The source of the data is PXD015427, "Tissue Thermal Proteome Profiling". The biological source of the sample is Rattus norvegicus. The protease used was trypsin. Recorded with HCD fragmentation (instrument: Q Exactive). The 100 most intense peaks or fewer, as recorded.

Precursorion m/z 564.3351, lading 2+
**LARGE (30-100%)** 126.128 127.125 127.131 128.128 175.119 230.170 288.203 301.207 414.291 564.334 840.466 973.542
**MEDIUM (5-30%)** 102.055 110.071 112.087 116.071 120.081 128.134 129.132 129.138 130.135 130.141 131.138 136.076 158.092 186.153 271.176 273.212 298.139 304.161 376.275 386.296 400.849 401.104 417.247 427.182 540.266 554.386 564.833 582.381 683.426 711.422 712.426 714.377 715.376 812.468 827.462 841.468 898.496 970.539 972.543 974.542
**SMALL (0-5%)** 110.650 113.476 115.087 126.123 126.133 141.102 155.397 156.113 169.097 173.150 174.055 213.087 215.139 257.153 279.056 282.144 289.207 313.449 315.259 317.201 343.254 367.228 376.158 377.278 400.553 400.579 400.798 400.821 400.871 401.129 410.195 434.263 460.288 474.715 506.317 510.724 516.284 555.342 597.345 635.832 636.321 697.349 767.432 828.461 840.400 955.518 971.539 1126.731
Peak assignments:
126.128: tag reporter
564.334: precursor++
127.125: tag reporter
175.119: y1
230.170: cleaved tag
288.203: y2
127.131: tag reporter
414.291: b2
301.207: b1
128.128: tag reporter
840.466: b6
128.134: tag reporter
711.422: b5
714.377: y6
564.833: precursor++ M+1
129.132: tag reporter
102.055: imm E
273.212: a1
582.381: b4
827.462: y7
427.182: internal PAEE
417.247: y3
129.138: tag reporter
130.135: tag reporter
271.176: y2-NH3
158.092: y1-NH3
130.141: tag reporter
812.468: a6
386.296: a2
112.087: imm R-NH3
715.376: y6 M+1
841.468: b6 M+1
298.139: internal PAE
131.138: tag reporter
683.426: a5
712.426: b5 M+1
540.266: internal PAEEI
554.386: a4
126.133: tag reporter
169.097: internal PA
141.102: internal PA-CO
126.123: tag reporter
289.207: y2 M+1
828.461: y7 M+1
697.349: y6-NH3
Shortlist:
- [TMT6plex]-ALPAEEIR (prob. 98%)
PTMs: a TMT 6/10/11-plex tag on the N-terminus; Error: +0.7 ppm; Matched intensity: 79%; Protein match: ATPase WRNIP1 (Wrnip1, Q8CG07); Location: 207-214; Taxon: Rattus norvegicus; Precursor neutral mass: 1126.656 Da; Residues the ladder does not order: P3-A4